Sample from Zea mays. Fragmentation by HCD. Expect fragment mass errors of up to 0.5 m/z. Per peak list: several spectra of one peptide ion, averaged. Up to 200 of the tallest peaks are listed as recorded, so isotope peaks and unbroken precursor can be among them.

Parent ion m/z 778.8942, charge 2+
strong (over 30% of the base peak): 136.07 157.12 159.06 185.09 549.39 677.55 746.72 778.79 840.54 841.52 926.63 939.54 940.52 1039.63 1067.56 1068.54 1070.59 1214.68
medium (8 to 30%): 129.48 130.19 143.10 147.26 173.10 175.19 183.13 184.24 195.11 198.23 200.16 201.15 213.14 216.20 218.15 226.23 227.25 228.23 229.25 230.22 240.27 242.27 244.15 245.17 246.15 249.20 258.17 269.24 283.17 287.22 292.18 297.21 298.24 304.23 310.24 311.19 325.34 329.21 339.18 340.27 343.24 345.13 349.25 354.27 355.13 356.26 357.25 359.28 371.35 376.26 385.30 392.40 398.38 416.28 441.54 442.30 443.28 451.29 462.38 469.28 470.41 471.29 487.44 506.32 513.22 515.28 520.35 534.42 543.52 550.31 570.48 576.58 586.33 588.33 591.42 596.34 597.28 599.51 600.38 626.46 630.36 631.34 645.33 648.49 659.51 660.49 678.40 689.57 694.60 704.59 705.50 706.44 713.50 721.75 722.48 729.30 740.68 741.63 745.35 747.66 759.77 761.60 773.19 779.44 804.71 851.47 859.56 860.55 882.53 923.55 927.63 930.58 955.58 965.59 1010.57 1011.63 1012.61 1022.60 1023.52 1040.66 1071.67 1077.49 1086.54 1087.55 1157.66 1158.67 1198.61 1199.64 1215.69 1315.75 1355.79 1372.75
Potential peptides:
#1 LAGTGSMVYQSLMAK (0.99)
Chemical formula: C67H113N17O21S2
Calculated mass: 1555.7738 Da
Cleavages seen: 13 of 14
Order not fixed by the main ion series: L1-A2
Peak annotations: y1 +K at 147.26, y2 +A at 218.15, y3 +M at 349.25, y4 +L at 462.38, y5 +S at 549.39, y6 +Q at 677.55, y7 +Y at 840.54, y8 +V at 939.54, y9 +M at 1070.59, y10 +S at 1157.66, y11 +G at 1214.68, y12 +T at 1315.75, y13 +G at 1372.75, b2 +LA at 185.09, b3 +G at 242.27, b4 +T at 343.24, b6 +GS at 487.44, y1-17 at 130.19, y2-17 at 201.15, b4-18 at 325.34, b6-18 at 469.28, b7-18 at 600.38, a2 at 157.12, imm Y at 136.07, y5+i at 550.31, y6+i at 678.40, y7+i at 841.52, y8+i at 940.52, y9+i at 1071.67, y10+i at 1158.67, y11+i at 1215.69